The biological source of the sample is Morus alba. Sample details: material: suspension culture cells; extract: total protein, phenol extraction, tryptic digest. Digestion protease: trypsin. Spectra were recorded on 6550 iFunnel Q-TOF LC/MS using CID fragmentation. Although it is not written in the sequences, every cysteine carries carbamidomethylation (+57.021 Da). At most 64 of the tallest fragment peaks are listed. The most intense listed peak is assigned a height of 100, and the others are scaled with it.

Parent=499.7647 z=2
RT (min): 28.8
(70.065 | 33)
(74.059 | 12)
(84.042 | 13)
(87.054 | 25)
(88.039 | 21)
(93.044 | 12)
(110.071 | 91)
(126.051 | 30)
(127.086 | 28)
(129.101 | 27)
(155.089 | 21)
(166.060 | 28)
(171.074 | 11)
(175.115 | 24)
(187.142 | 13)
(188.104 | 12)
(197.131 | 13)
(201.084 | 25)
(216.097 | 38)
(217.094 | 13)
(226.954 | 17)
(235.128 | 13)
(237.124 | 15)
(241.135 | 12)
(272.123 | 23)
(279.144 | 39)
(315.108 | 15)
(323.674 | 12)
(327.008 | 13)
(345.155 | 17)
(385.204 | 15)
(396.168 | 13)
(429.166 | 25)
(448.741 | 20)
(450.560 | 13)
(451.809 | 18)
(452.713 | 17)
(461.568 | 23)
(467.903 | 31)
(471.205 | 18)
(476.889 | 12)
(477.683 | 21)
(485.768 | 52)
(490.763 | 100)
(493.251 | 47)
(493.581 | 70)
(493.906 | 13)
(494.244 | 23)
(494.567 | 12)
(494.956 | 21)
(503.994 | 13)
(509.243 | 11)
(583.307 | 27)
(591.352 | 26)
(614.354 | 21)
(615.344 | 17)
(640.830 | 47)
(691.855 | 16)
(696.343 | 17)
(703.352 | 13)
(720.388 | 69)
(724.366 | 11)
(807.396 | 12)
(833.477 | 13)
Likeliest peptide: (+27.99)-HIETTITR
Estimated confidence: moderate, 80%
Next best: n/a
Neutral mass: 997.515 Da
Annotation:
591.352,y5
720.388,y6 +E
833.477,y7 +I
166.060,b1 +(+27.99)-H
279.144,b2 +I
509.243,b4 +ET
703.352,y6-NH3
490.763,precursor-H2O 2+
74.059,Imm-T
110.071,Imm-H